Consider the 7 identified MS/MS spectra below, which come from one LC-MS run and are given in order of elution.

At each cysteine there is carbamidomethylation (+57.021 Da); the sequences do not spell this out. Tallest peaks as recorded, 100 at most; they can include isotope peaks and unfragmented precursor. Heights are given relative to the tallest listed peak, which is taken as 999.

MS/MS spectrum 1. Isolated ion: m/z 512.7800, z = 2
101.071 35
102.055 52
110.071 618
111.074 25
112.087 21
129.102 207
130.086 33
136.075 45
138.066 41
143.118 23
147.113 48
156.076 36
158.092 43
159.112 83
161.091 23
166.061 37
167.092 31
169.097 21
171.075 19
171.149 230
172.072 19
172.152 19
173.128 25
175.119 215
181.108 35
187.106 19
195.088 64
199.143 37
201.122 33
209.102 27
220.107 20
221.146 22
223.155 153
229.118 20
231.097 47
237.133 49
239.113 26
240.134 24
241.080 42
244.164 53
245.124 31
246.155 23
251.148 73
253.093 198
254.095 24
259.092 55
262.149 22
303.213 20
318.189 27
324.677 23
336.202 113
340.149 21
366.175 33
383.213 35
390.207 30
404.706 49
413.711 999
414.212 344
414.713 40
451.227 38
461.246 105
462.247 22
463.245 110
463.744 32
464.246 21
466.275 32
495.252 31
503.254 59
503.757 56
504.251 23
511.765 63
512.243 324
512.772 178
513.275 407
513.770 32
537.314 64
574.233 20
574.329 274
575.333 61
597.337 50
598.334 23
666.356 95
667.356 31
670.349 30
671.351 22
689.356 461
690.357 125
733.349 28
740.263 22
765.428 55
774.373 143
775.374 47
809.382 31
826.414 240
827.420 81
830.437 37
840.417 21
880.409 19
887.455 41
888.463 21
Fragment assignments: 175.12 y1 +R, 262.15 y2 +S, 390.21 y3 +Q, 461.25 y4 +A, 574.33 y5 +L, 689.36 y6 +D, 826.41 y7 +H, 413.71 y7^2+, 463.25 y8^2+ +V, 199.14 b2 +VV, 336.20 b3 +H, 451.23 b4 +D, 158.09 y1-NH3, 245.12 y2-NH3, 809.38 y7-NH3, 404.71 y7-H2O^2+, 318.19 b3-H2O, 171.15 a2, 201.12 int(DL-CO), 229.12 int(DL), 237.13 int(VH), 253.09 int(HD), 366.18 int(HDL), 101.07 immonium Q, 110.07 immonium H, 112.09 immonium R-NH3, 111.07 immonium H M+1, 172.15 a2 M+1, 254.10 int(HD) M+1, 414.21 y7^2+ M+1, 414.71 y7^2+ M+2, 462.25 y4 M+1, 463.74 y8^2+ M+1, 464.25 y8^2+ M+2, 575.33 y5 M+1, 690.36 y6 M+1, 827.42 y7 M+1
First choice: VVHDLAQSR, 99%
Theoretical neutral mass: 1023.5461 Da
Backbone bonds with an ion: 8 of 8

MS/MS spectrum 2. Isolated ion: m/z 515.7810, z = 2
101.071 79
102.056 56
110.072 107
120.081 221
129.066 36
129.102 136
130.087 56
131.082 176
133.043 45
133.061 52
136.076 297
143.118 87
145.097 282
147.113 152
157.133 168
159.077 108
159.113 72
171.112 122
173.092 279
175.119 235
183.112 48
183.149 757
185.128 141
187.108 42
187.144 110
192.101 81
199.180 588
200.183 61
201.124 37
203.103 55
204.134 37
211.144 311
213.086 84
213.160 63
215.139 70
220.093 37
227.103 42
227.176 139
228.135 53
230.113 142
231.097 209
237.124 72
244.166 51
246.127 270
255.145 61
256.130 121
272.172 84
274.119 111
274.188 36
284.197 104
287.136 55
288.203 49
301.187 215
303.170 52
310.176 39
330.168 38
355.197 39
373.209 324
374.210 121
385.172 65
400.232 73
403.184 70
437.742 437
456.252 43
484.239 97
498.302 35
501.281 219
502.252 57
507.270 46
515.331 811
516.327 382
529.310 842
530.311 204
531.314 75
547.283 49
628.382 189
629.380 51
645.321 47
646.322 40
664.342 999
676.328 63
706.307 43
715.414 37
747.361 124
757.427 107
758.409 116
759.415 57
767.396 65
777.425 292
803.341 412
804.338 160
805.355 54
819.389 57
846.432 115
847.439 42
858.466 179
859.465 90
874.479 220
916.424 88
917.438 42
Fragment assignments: 175.12 y1 +R, 274.19 y2 +V, 547.28 y5 +GDT, 676.33 y6 +E, 747.36 y7 +A, 846.43 y8 +V, 185.13 b2 +AI, 284.20 b3 +V, 157.13 a2, 507.27 p-NH3^2+, 102.06 immonium E, 847.44 y8 M+1
First choice: AIVAEGDTVR, 90%
Theoretical neutral mass: 1029.5455 Da
Backbone bonds with an ion: 6 of 9

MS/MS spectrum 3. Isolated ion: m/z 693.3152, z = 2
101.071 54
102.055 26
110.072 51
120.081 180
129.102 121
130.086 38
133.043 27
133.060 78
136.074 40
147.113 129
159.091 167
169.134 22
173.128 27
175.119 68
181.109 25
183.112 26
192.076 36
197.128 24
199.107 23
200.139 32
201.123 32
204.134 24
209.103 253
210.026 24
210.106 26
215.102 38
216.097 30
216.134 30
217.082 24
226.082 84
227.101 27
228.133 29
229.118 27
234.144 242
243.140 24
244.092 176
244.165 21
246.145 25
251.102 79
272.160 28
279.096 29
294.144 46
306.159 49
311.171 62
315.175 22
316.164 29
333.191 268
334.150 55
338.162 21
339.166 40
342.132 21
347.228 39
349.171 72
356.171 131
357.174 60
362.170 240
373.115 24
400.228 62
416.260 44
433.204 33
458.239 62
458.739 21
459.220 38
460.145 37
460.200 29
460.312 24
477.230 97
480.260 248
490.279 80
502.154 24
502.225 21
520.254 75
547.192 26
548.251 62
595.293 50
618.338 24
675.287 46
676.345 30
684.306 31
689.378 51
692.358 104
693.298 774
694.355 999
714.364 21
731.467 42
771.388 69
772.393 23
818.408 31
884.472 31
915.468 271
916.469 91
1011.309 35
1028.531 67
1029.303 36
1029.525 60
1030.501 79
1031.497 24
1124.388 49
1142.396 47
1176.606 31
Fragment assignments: 175.12 y1 +R, 400.23 y3 +PQ, 714.36 y5 +WQ, 771.39 y6 +G, 884.47 y7 +L, 373.12 b3 +CPD, 502.15 b4 +E, 349.17 y5-NH3^2+, 133.04 a1, 684.31 p-H2O^2+, 101.07 immonium Q, 102.06 immonium E, 159.09 immonium W, 772.39 y6 M+1
First choice: CPDELGWQPQR, 90%
Theoretical neutral mass: 1384.6194 Da
Backbone bonds with an ion: 6 of 10

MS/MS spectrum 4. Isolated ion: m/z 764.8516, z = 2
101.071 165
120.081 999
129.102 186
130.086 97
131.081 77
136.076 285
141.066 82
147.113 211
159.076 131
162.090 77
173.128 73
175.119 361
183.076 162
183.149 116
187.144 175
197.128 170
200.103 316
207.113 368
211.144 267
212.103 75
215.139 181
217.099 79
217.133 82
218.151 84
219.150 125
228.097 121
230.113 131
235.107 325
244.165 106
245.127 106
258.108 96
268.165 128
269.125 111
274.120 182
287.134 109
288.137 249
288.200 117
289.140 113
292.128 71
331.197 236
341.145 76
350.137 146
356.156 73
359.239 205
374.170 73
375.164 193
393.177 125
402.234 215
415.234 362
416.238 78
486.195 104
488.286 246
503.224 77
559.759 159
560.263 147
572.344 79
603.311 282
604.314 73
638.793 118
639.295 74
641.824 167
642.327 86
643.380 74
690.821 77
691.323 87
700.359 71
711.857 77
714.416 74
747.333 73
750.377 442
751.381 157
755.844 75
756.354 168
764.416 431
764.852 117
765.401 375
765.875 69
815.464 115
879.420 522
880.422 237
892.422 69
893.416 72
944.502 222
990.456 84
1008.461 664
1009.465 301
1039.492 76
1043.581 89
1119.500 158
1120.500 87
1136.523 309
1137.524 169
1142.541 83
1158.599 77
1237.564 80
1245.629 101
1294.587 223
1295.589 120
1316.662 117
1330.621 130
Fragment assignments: 175.12 y1 +R, 288.20 y2 +L, 359.24 y3 +A, 488.29 y4 +E, 603.31 y5 +D, 750.38 y6 +F, 879.42 y7 +E, 1008.46 y8 +E, 1136.52 y9 +Q, 1237.56 y10 +T, 1294.59 y11 +G, 691.32 y12^2+ +S, 235.11 b2 +FS, 292.13 b3 +G, 393.18 b4 +T, 990.46 y8-H2O, 1119.50 y9-NH3, 559.76 y9-H2O^2+, 638.79 y11-H2O^2+, 217.10 b2-H2O, 274.12 b3-H2O, 375.16 b4-H2O, 503.22 b5-H2O, 207.11 a2, 755.84 p-H2O^2+, 764.85 p^2+, 131.08 int(GT-CO), 141.07 int(GT-H2O), 159.08 int(GT), 212.10 int(TQ-H2O), 230.11 int(TQ), 258.11 int(QE), 269.13 int(GTQ-H2O), 287.13 int(GTQ), 374.17 int(SGTQ), 101.07 immonium Q, 120.08 immonium F, 560.26 y9-H2O^2+ M+1, 604.31 y5 M+1, 639.30 y11-H2O^2+ M+1, 751.38 y6 M+1, 880.42 y7 M+1, 1009.47 y8 M+1, 1120.50 y9-NH3 M+1, 1137.52 y9 M+1, 1295.59 y11 M+1
First choice: FSGTQEEFDEALR, 99%
Theoretical neutral mass: 1527.6842 Da
Backbone bonds with an ion: 12 of 12

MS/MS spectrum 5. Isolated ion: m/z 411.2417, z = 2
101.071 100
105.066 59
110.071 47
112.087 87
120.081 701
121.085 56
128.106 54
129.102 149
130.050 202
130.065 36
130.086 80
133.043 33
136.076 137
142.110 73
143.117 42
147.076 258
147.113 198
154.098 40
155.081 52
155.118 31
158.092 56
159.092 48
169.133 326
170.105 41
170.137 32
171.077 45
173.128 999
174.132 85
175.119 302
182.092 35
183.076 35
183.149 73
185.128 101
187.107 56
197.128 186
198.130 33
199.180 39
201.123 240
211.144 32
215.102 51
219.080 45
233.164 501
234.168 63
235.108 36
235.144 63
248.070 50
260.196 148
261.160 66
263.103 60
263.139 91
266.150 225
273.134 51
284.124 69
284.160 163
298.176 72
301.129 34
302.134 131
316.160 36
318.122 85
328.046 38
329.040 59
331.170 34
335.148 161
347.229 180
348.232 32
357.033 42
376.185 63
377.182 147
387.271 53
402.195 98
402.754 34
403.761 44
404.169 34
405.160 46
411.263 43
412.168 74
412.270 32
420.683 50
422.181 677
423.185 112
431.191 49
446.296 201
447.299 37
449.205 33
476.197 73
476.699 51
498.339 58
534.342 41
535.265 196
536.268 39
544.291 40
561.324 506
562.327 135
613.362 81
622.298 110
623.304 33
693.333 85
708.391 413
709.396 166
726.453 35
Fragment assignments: 147.11 y1 +K, 260.20 y2 +L, 347.23 y3 +S, 446.30 y4 +V, 561.32 y5 +D, 708.39 y6 +F, 261.16 b2 +LF, 376.19 b3 +D, 129.10 y1-H2O, 130.09 y1-NH3, 544.29 y5-NH3, 233.16 a2, 284.12 int(DVS-H2O), 302.13 int(DVS), 449.21 int(FDVS), 120.08 immonium F, 121.09 immonium F M+1, 234.17 a2 M+1, 348.23 y3 M+1, 447.30 y4 M+1, 562.33 y5 M+1, 709.40 y6 M+1
First choice: LFDVSLK, 99%
Theoretical neutral mass: 820.4695 Da
Backbone bonds with an ion: 6 of 6

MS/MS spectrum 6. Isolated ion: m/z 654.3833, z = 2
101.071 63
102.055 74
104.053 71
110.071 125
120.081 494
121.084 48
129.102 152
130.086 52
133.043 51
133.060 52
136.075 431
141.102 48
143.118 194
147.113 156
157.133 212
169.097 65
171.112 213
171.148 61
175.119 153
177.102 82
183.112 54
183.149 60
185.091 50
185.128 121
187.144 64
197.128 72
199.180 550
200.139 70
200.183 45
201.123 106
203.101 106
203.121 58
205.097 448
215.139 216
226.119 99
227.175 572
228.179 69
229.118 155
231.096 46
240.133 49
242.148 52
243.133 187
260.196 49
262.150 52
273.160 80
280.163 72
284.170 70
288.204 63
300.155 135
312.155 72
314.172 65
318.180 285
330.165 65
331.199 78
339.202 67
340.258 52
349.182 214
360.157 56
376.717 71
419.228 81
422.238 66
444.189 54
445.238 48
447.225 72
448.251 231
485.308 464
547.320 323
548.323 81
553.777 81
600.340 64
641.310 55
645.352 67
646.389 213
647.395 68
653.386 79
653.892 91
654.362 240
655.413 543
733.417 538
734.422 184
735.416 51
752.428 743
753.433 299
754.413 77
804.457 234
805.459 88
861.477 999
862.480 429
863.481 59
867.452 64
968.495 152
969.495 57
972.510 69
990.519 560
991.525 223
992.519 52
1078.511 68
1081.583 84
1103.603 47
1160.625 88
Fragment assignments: 147.11 y1 +K, 331.20 y3 +PS, 445.24 y4 +N, 752.43 y7 +PPL, 376.72 y7^2+, 867.45 y8 +D, 968.50 y9 +T, 1081.58 y10 +L, 227.18 b2 +IL, 340.26 b3 +L, 129.10 y1-H2O, 130.09 y1-NH3, 314.17 y3-NH3, 199.18 a2, 200.18 a2 M+1, 228.18 b2 M+1, 753.43 y7 M+1, 969.50 y9 M+1
First choice: ILLTDPPLNPSK, 99%
Theoretical neutral mass: 1306.7497 Da
Backbone bonds with an ion: 7 of 11
Protein match: Actin-related protein 2 (ARP2, Q9LSD6)
Apparently also in the isolation window: FGLEGASVVVSSR, 2+, precursor 654.35. Ions: 175.12 y1, 205.10 b2, 262.15 y2, 318.18 b3, 349.18 y3, 447.23 b4, 448.25 y4, 547.32 y5, 646.39 y6, 733.42 y7, 804.46 y8, 861.48 y9, 990.52 y10, 1103.60 y11, 1160.63 y12

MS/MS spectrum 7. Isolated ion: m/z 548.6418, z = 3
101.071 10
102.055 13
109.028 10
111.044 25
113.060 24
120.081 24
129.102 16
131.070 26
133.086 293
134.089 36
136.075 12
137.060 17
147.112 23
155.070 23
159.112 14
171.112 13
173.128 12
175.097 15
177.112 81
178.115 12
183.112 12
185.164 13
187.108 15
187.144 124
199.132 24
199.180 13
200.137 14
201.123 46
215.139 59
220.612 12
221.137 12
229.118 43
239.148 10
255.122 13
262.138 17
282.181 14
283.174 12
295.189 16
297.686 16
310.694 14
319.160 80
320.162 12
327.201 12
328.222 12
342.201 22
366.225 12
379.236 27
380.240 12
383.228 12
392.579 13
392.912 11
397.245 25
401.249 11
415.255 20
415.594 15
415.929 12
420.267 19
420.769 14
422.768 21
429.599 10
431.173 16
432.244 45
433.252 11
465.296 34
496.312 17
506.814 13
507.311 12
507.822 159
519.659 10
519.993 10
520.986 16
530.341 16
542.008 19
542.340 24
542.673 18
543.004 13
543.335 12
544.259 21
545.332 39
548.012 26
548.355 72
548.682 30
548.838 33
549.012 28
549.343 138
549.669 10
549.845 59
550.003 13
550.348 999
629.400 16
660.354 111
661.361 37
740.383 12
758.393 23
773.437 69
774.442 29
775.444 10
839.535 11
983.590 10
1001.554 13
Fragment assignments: 147.11 y1 +K, 262.14 y2 +D, 319.16 y3 +G, 432.24 y4 +I, 545.33 y5 +L, 660.35 y6 +D, 773.44 y7 +I, 1001.55 y9 +DI, 215.14 b2 +TI, 328.22 b3 +L, 415.26 b4 +S, 758.39 b7 +VED, 129.10 y1-H2O, 397.25 b4-H2O, 496.31 b5-H2O, 740.38 b7-H2O, 187.14 a2, 342.20 int(DII), 102.06 immonium E, 320.16 y3 M+1, 661.36 y6 M+1, 774.44 y7 M+1, 775.44 y7 M+2
First choice: TILSVEDIIDLIGDK, 99%
Theoretical neutral mass: 1642.9029 Da
Backbone bonds with an ion: 12 of 14

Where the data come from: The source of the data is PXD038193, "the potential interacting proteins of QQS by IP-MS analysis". Organism of origin: Arabidopsis thaliana. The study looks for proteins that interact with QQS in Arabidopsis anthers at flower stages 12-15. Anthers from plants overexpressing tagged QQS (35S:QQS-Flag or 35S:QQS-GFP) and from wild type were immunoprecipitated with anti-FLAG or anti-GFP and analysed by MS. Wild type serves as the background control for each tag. Sample conditions: material: anthers; time: flower stage 12-15; genotype: wild type; extract: anti-FLAG immunoprecipitation. Digestion of the proteins employed trypsin. Spectra were recorded on LTQ using HCD fragmentation.